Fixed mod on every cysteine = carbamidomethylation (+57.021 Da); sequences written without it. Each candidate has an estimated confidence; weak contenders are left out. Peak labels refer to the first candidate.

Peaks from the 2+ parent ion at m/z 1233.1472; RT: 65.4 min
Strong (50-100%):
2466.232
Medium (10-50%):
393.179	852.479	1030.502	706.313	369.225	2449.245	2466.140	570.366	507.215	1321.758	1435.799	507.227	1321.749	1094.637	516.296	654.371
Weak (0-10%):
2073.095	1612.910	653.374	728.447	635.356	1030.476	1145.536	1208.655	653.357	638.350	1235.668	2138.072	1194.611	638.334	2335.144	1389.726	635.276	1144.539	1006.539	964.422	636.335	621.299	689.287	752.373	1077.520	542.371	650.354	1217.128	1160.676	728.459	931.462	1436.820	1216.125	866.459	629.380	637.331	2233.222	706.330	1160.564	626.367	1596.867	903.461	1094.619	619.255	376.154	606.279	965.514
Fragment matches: 393.179 = y3 +PNY | 507.215 = y4 +N | 635.276 = y5 +Q | 706.313 = y6 +A | 1030.502 = y9 +PNI | 1144.539 = y10 +N | 570.366 = b5 | 1094.619 = b10 | 1208.655 = b11 +N | 1321.749 = b12 +L | 1435.799 = b13 +N | 2073.095 = b19 | 376.154 = y3-NH3 | 689.287 = y6-NH3 | 542.371 = a5 | 1145.536 = y10 iso1
Candidate: FVLPIPQDAINLNPNIAQNPNY (fairly high)
PTMs: none
Elemental formula: C113H173N29O33
Calculated monoisotopic mass: 2464.2751 Da
Bond coverage: 9 of 21
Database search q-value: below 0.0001
Source protein: RagB/SusD family nutrient uptake outer membrane protein (D1632_07405, A0A3M7LB72)
Location: 469-490
Order not shown by the fragments: F1-I5, P6-I10, P14-I16, P20-Y22

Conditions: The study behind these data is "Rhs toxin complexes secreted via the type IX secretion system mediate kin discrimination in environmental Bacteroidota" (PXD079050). The sample was prepared from Chryseobacterium nematophagum. Experimental condition: material: culture supernatant (secreted proteins); time: overnight culture; extract: TCA precipitation. The proteins were cleaved with trypsin. Instrument for these spectra: timsTOF HT.